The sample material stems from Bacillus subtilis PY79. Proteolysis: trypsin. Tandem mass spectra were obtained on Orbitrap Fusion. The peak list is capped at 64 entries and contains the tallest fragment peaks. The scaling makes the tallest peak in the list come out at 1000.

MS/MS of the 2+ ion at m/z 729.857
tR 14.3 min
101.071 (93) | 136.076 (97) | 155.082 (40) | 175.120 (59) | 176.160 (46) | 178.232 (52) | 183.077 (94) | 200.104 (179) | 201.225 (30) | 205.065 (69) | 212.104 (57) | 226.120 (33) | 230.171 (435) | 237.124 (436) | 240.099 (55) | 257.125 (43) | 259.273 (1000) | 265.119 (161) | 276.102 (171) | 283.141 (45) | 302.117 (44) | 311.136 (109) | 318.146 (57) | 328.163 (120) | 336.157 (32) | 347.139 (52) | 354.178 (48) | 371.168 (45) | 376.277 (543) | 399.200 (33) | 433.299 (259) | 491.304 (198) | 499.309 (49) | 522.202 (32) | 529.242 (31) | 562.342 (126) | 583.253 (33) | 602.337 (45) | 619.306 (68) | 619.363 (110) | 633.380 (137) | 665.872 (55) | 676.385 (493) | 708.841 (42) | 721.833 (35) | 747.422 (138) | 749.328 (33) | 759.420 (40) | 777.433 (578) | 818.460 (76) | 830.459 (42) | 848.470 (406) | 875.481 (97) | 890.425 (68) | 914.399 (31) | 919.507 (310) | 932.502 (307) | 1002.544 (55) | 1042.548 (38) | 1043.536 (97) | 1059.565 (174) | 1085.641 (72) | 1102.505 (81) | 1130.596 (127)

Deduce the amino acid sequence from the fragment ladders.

A neutral mass of 1457.699 Da follows from the precursor at m/z 729.857 with charge 2+.

The y series is read from the C-terminus and starts from water plus a proton (19.018):
y1 376.277: +357.259 = K(+229.16)
y2 491.304: +115.027 = D
y3 619.363: +128.059 = Q
y4 676.385: +57.022 = G
y5 777.433: +101.048 = T
y6 848.470: +71.037 = A
y7 919.507: +71.037 = A
Last y -> MH+ (whole peptide): 539.20 = a stretch of undetermined residues

With a proton (1.007) as the starting point, the b ladder from the N-terminus reads:
b2 265.119: +264.112 = a gap that fits T + Y (order open)
b3 336.157: +71.038 = A

From b 336.157, y 919.507 and the neutral mass: 204.05 = a gap that fits G + M(+15.99) (order open)

The steps fix [gap 264.112]A[gap 204.05]AATGQDK[TMT6plex], where a mass stands for residues that they leave open.

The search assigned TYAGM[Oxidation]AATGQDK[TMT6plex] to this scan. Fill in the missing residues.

264.112 = TY (calculated 264.111)
204.05 = GM[Oxidation] (calculated 204.057)
The whole peptide comes to 1457.702 Da, against 1457.699 measured.

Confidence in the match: firm, 99%
What each peak is:
* 101.07 = imm. Q
* 136.08 = imm. Y
* 205.07 = int(GM[Oxidation])
* 230.17 = intact tag
* 237.12 = a2
* 265.12 = b2
* 276.10 = int(AGM[Oxidation])
* 318.15 = b3-H2O
* 336.16 = b3
* 347.14 = int(AGM[Oxidation]A)
* 376.28 = y1
* 491.30 = y2
* 522.20 = b5-H2O
* 602.34 = y3-NH3
* 619.36 = y3
* 676.39 = y4
* 759.42 = y5-H2O
* 777.43 = y5
* 830.46 = y6-H2O
* 848.47 = y6
* 919.51 = y7
* 1002.54 = y8-CH4SO
* 1059.57 = y9-CH4SO